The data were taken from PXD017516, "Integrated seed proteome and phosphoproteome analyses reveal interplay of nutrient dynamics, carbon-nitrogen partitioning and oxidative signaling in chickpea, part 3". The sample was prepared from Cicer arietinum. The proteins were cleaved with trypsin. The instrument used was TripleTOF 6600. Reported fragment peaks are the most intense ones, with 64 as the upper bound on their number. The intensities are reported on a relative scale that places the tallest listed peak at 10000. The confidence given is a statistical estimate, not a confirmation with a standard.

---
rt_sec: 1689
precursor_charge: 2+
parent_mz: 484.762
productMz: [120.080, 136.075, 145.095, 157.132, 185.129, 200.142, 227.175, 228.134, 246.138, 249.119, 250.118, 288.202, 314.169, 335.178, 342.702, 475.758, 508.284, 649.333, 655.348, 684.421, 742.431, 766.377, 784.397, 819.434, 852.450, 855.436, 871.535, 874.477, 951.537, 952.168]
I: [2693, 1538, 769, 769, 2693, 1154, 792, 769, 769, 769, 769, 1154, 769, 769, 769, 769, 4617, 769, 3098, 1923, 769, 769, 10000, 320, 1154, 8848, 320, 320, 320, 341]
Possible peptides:
  IAEFGYLR - confident, 99%
PTMs: none
Elemental formula: C46H69N11O12
Calculated monoisotopic mass: 967.5127 Da
Share of listed intensity explained: 75%
Backbone bonds with an ion: 5 of 7
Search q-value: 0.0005
Source protein: Purple acid phosphatase (LOC101503766, A0A1S2YKX8)
Location: 585-592
Observed mass: 967.509 Da
Order not fixed by the main ion series: G5-Y6, L7-R8
Peak identities: 120.080 is F immonium | 136.075 is Y immonium | 157.132 is a2 | 185.129 is b2 | 246.138 is y4-17(2+) | 288.202 is y2 | 314.169 is b3 | 475.758 is precursor-18(2+) | 508.284 is y4 | 655.348 is y5 | 766.377 is y6-18 | 784.397 is y6 | 855.436 is y7